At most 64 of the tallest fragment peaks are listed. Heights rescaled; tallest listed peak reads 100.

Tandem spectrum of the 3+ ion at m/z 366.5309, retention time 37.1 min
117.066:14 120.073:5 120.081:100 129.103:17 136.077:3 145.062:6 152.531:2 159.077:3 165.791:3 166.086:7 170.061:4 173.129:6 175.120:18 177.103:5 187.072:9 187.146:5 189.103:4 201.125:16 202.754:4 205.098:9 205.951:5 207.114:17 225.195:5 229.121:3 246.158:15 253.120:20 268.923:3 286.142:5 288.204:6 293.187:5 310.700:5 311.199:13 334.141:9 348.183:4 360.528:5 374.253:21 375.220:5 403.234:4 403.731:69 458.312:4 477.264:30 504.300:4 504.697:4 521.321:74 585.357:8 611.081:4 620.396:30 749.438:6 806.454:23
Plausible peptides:
- [Carbamyl]-TFGEVFKAR [99%]
Modifications: carbamylation on the N-terminus
Monoisotopic mass: 1096.5665 Da
Share of listed intensity explained: 75%
Backbone bonds with an ion: 8 of 8
Fragment assignments: 117.07 (a1); 120.08 (F immonium); 145.06 (b1); 159.08 (GE-CO internal); 175.12 (y1); 177.10 (FG-CO internal); 187.07 (GE internal); 201.13 (EV-CO internal); 205.10 (FG internal); 229.12 (EV internal); 246.16 (y2); 286.14 (GEV internal); 310.70 (y5++); 334.14 (FGE internal); 360.53 (precursor-H2O+++); 374.25 (y3); 375.22 (y6++); 403.73 (y7++); 477.26 (y8++); 504.30 (y4-NH3); 521.32 (y4); 620.40 (y5); 749.44 (y6); 806.45 (y7)

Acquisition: The biological source of the sample is Homo sapiens. Fragment ions were generated by HCD.